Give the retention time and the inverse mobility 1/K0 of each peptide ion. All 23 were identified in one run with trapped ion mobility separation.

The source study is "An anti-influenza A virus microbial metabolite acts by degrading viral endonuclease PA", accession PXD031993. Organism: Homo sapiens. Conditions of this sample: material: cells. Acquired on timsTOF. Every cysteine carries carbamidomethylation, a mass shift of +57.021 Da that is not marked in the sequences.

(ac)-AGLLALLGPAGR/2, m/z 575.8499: 89.9 min, 1/K0 0.932
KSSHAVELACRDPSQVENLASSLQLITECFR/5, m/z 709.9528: 79.0 min, 1/K0 0.872
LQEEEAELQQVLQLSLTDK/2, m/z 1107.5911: 82.0 min, 1/K0 1.247
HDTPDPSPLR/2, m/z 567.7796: 14.4 min, 1/K0 0.904
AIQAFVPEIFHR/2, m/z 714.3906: 65.7 min, 1/K0 1.050
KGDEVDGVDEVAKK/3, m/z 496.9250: 11.3 min, 1/K0 0.783
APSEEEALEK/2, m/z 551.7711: 14.0 min, 1/K0 0.870
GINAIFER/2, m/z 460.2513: 43.9 min, 1/K0 0.816
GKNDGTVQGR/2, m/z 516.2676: 3.4 min, 1/K0 0.825
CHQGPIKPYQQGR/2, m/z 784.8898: 7.7 min, 1/K0 1.030
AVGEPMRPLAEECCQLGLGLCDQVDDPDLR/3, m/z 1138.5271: 67.3 min, 1/K0 1.112
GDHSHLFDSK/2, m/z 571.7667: 10.0 min, 1/K0 0.904
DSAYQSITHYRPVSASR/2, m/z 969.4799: 31.6 min, 1/K0 1.162
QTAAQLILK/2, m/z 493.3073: 38.1 min, 1/K0 0.876
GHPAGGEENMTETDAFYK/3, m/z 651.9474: 28.7 min, 1/K0 0.824
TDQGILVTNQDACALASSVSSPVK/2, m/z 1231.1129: 62.3 min, 1/K0 1.336
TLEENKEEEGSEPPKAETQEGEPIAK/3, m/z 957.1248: 17.0 min, 1/K0 1.032
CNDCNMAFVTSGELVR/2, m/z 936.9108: 58.6 min, 1/K0 1.110
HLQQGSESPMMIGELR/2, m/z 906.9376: 43.2 min, 1/K0 1.130
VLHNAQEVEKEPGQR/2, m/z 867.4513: 8.3 min, 1/K0 1.142
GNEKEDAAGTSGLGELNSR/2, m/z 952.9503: 21.8 min, 1/K0 1.123
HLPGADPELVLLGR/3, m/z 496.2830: 59.7 min, 1/K0 0.823
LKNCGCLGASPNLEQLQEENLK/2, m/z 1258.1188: 46.3 min, 1/K0 1.316